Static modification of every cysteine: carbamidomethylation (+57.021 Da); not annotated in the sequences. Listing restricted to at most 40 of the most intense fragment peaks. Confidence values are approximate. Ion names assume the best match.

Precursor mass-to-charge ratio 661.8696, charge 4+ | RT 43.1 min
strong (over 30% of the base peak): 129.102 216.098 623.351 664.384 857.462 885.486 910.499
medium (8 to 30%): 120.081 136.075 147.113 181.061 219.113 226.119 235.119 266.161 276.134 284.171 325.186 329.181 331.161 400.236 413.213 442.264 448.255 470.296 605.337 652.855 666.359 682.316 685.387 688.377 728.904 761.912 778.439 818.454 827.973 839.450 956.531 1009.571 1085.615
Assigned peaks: 120.081 [immonium F]; 129.102 [y1-H2O]; 136.075 [immonium Y]; 147.113 [y1]; 216.098 [b2]; 219.113 [int(FA)]; 226.119 [int(PQ)]; 235.119 [int(PH)]; 266.161 [y2-H2O]; 276.134 [int(FAG)]; 284.171 [y2]; 325.186 [int(PQV)]; 329.181 [b3]; 413.213 [y3]; 442.264 [b4]; 448.255 [int(GYKV)]; 470.296 [int(LLKD)]; 605.337 [y5-H2O]; 623.351 [y5]; 652.855 [y11^2]; 685.387 [b6]; 688.377 [y12^2]; 761.912 [y13^2]; 818.454 [y14^2]; 839.450 [y7-H2O]; 857.462 [y7]; 910.499 [b8]; 956.531 [y8]; 1009.571 [b9]
ID: SQLLKDPQVLFAGYKVPHPLEHK (99%)
Formula: C124H194N32O32; Calculated monoisotopic mass: 2643.4537 Da; Precursor mass error: -1.7 ppm; Bond coverage: 15 of 22; Precursor neutral mass: 2643.449 Da; Order not fixed by the main ion series: S1-Q2, K5-D6, P7-Q8, G13-K15, P17-H18, P19-L20

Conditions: Sample organism: Homo sapiens. Experimental condition: clinical group: histologically normal; time: fetal; material: testis; extract: basic reversed-phase peptide fractionation; method: basic reversed-phase fractionation, LTQ Orbitrap Elite; fraction: 01. Proteins were proteolysed with trypsin. Frag. method: HCD.